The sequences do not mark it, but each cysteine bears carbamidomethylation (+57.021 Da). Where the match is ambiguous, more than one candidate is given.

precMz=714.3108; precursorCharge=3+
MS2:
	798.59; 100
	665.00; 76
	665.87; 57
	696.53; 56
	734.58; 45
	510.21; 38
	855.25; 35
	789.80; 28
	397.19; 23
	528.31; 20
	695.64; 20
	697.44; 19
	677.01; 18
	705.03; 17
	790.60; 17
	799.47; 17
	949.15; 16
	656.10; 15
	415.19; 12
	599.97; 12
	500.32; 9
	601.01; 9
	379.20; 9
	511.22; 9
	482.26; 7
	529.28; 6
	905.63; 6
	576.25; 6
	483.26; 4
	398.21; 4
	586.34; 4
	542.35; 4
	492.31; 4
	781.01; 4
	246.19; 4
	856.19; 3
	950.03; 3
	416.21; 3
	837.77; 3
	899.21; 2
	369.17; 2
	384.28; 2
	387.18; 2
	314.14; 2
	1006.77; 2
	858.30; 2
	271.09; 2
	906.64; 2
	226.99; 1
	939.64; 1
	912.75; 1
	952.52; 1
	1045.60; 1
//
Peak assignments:
246.19  y2 +VK
384.28  y10+++
677.01  y12++ +SN[Deamidated]
734.58  y13++ +D
798.59  y14++ +Q
855.25  y15++ +I
905.63  y16++ +T
949.15  y17++ +S
695.64  b13++
314.14  b3-H2O
415.19  b4-H2O
528.31  b5-H2O
789.80  y14-NH3++ or y14-H2O++
416.21  b4-H2O M+1
529.28  b5-H2O M+1
Peptide candidates:
* EDSTIQDSN[Deamidated]GDVKNM[Oxidation]EDVK, 0.65
* EDSTIQDSNGDVKN[Deamidated]M[Oxidation]EDVK, 0.30
The doubt is over which residue is modified.
Protein match: SWI/SNF complex subunit SWI3 (SWI3, P32591); Protein's organism: Saccharomyces cerevisiae

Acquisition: organism=Saccharomyces cerevisiae. Recorded for this sample: material: Snf2-GFP affinity purification; extract: GFP nanobody pull-down, in-gel trypsin digest. Digestion enzyme: trypsin. Acquisition was done on Orbitrap Fusion. MS2 resolution: low (0.5 m/z tolerance).